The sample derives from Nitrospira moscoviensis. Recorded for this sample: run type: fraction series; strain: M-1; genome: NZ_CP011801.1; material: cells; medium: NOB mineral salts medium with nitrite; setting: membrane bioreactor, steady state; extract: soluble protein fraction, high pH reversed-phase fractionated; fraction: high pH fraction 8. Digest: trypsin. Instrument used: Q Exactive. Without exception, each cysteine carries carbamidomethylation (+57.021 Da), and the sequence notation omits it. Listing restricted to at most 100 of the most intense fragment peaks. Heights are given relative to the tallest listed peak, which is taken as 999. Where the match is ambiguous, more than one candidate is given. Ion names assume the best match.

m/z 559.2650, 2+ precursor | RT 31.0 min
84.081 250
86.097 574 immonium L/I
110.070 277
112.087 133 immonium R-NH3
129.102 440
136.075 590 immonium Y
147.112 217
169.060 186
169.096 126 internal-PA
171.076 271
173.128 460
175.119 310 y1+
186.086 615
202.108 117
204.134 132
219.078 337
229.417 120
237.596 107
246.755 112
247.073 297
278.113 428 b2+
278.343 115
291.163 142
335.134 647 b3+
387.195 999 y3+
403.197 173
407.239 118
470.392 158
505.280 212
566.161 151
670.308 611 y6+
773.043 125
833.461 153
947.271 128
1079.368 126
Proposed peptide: YNGIPADPDR
Confidence: almost certain
Modified residues: none
Molecular formula: C48H72N14O17
Calculated mass: 1116.5200 Da
Share of listed intensity explained: 44%
Protein match: Aminotransferase (NITMOv2_4823, A0A0K2GJS5)
Location: 80-89
Precursor neutral mass: 1116.515 Da